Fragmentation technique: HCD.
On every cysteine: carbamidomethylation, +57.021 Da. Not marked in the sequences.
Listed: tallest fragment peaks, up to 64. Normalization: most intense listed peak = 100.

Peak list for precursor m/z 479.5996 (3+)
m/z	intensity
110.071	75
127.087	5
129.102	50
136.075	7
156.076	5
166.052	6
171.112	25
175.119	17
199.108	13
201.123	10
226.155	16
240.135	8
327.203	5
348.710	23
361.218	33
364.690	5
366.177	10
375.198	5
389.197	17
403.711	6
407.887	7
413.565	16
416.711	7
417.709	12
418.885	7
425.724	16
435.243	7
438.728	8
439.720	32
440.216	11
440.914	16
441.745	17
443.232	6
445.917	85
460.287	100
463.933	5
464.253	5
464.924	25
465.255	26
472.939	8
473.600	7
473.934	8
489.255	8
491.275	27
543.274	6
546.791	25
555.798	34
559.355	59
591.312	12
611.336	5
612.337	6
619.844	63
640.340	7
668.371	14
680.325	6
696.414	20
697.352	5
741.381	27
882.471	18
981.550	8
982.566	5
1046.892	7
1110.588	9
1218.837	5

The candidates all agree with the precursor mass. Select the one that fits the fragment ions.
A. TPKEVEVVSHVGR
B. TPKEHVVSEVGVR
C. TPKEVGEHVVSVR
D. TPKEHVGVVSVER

It is C, TPKEVGEHVVSVR.

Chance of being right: 0.99
Matched peaks:
110.071 → imm. H
171.112 → a2
175.119 → y1
199.108 → b2
226.155 → int(PK)
327.203 → b3
348.710 → y6++
361.218 → y3
366.177 → int(EHV)
413.565 → y11+++
439.720 → b8++
441.745 → y8++
445.917 → y12+++
460.287 → y4
473.600 → parent-H2O+++
473.934 → parent-H2O+++ isotope
489.255 → b9++
491.275 → y9++
546.791 → y10-H2O++
555.798 → y10++
559.355 → y5
611.336 → y11-NH3++
612.337 → b6
619.844 → y11++
668.371 → y12++
696.414 → y6
741.381 → b7
882.471 → y8
981.550 → y9
1110.588 → y10